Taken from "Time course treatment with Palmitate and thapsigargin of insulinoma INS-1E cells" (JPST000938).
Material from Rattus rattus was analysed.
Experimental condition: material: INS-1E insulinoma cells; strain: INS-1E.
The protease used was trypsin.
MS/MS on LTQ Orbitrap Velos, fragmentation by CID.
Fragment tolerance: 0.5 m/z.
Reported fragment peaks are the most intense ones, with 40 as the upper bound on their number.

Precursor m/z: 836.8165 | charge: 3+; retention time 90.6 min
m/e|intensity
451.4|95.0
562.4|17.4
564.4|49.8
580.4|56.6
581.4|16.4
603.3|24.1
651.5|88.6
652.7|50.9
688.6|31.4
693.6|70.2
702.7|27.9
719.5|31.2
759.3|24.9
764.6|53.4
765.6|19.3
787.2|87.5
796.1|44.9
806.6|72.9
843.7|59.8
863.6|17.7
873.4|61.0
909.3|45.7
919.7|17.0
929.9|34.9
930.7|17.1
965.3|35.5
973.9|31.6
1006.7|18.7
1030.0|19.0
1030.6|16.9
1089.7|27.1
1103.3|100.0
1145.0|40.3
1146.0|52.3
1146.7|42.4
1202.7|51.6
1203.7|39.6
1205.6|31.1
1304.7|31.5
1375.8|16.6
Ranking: {"[iTRAQ8plex]-LELSDNIISGGLEVLAEK[iTRAQ8plex]": "90%"}
Modifications: an iTRAQ 8-plex tag on the N-terminus and an iTRAQ 8-plex tag on K18; Calculated monoisotopic mass: 2507.4308 Da; Protein match: Acidic leucine-rich nuclear phosphoprotein 32 family member E (Anp32e, Q5XIE0); Location: 69-86; Stretches of unproven order: L1-I7, S9-G11
Peaks accounted for: y1+ at 451.4; y2-H2O+ at 562.4; y2+ at 580.4; y2+ isotope at 581.4; y3+ at 651.5; b11-H2O++ at 693.6; b11++ at 702.7; b12++ at 759.3; y4+ at 764.6; y4+ isotope at 765.6; y5+ at 863.6; b14++ at 873.4; b15++ at 929.9; b16++ at 965.3; b17++ at 1030.0; b7+ at 1089.7; b8+ at 1202.7; b8+ isotope at 1203.7